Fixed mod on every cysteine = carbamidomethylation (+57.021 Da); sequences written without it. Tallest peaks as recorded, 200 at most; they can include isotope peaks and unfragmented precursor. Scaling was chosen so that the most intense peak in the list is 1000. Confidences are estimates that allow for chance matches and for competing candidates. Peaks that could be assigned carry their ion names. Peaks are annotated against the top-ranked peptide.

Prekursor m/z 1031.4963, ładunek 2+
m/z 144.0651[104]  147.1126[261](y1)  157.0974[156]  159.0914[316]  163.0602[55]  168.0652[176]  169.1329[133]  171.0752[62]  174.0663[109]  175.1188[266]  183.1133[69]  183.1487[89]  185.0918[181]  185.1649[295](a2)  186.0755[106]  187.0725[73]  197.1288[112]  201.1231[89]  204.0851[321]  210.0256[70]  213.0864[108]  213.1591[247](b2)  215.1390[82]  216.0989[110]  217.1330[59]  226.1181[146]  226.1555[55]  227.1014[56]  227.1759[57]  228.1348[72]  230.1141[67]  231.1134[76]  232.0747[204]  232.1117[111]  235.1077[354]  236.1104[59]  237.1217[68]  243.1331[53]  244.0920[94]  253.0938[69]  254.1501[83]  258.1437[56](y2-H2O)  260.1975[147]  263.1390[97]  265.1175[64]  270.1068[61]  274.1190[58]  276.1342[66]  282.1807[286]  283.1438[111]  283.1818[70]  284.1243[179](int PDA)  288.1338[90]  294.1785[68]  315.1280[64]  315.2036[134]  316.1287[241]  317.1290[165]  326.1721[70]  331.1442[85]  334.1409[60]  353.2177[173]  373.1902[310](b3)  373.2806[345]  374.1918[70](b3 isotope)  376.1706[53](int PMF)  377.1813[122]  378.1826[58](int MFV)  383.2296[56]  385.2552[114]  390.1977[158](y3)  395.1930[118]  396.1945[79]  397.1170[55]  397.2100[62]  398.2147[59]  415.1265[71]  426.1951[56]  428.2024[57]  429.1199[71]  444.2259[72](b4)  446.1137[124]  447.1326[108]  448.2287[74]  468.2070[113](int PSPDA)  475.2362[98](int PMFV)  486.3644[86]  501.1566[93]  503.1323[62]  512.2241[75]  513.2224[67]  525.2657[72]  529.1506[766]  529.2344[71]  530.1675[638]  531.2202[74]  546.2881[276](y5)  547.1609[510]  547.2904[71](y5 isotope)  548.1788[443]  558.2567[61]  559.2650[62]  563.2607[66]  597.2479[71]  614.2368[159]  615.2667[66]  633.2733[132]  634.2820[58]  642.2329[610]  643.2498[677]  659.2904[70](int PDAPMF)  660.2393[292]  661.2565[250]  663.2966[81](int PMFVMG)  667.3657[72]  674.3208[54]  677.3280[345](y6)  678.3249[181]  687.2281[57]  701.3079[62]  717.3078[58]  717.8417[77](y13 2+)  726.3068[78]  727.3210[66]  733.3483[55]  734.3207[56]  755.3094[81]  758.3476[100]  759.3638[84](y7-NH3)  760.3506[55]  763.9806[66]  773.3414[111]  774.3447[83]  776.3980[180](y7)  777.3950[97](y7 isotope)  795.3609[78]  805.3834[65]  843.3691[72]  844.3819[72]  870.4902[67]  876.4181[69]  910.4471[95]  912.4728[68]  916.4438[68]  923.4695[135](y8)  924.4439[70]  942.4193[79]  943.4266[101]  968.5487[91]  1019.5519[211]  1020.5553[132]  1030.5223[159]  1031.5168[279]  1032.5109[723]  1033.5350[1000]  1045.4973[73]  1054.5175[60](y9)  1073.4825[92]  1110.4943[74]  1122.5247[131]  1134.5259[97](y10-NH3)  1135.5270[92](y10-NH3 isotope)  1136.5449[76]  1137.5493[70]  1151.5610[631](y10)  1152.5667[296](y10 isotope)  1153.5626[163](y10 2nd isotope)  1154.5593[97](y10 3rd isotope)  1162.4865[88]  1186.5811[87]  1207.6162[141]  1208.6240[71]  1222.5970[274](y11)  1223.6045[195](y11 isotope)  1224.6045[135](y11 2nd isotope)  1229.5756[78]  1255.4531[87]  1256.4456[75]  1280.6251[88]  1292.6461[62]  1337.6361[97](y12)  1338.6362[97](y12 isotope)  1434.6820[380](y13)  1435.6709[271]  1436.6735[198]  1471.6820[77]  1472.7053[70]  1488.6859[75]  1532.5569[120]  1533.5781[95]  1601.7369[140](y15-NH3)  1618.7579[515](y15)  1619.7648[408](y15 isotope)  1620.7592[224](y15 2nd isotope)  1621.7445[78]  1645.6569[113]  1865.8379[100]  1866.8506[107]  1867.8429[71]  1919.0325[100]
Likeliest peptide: VICAPSPDAPMFVMGVNEK (near certain, 99%)
Modifications: only the fixed ones; Elemental formula: C90H144N22O27S3; Calculated monoisotopic mass: 2060.9733 Da; Backbone bonds with an ion: 14 of 18; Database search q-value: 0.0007

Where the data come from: The material is from Ovis aries. Proteins were subjected to digestion with trypsin. The spectra were recorded on Q Exactive Plus.